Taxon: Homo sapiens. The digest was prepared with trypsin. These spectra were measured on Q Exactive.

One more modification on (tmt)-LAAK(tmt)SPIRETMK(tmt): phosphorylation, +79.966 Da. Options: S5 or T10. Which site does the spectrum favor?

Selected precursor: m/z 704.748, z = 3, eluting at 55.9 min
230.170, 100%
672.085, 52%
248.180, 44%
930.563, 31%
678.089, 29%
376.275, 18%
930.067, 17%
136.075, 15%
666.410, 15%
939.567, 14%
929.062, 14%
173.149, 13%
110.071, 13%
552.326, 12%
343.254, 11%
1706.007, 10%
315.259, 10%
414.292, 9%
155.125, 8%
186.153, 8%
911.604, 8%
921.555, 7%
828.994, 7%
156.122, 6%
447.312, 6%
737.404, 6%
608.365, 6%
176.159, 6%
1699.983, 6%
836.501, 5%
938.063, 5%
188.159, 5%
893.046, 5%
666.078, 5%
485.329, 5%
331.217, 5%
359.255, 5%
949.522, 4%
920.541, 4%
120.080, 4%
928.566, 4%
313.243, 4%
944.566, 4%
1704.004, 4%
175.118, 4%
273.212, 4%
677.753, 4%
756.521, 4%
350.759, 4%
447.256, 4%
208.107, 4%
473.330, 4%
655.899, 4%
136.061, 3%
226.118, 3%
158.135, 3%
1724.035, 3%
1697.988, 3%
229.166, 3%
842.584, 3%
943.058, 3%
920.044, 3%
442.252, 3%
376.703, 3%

(tmt)-LAAK(tmt)S(ph)PIRETMK(tmt), with S5 as the site. Take y7(2+) at 552.326, y3 at 608.365 and y4 at 737.404: this evidence fits S5 and not T10.

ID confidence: 99%
Fragment assignments:
* 230.170 = intact tag
* 315.259 = a1
* 343.254 = b1
* 376.275 = y1
* 414.292 = b2
* 447.256 = y5(2+)
* 485.329 = b3
* 552.326 = y7(2+)
* 608.365 = y3
* 672.085 = parent-H3PO4(3+)
* 737.404 = y4
* 836.501 = y11-H3PO4(2+)
* 842.584 = b4
* 911.604 = b5-H3PO4